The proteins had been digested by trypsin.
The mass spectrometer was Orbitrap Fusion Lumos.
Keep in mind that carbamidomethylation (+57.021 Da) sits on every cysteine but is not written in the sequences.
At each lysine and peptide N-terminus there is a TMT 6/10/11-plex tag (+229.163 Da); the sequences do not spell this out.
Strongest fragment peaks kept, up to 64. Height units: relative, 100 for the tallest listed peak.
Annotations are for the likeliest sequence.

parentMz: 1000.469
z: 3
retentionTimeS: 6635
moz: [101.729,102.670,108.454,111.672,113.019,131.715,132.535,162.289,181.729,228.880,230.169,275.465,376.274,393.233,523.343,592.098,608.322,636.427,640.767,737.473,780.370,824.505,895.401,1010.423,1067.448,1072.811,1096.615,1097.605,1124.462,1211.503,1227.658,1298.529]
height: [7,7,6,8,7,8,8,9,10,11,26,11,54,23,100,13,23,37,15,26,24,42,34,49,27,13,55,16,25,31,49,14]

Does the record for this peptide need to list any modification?
No reportable modification.

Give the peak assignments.
376.274 y1 +K, 523.343 y2 +F, 636.427 y3 +L, 737.473 y4 +T, 824.505 y5 +S, 1096.615 y8 +GSQ, 1227.658 y9 +M, 393.233 b1 +Y, 608.322 b3 +SQ, 780.370 b5 +GD, 895.401 b6 +D, 1010.423 b7 +D, 1067.448 b8 +G, 1124.462 b9 +G, 1211.503 b10 +S, 1298.529 b11 +S, 230.169 cleaved tag

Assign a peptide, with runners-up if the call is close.
YSQGDDDGGSSSGGSSVMGSQSTLFK
Probability correct: 99%

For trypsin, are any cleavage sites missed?
None.

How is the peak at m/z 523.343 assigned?
m/z 523.343 represents y2, namely the last 2 residues (FK), charge 1+.

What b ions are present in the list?
b1, b3, b5, b6, b7, b8, b9, b10 and b11.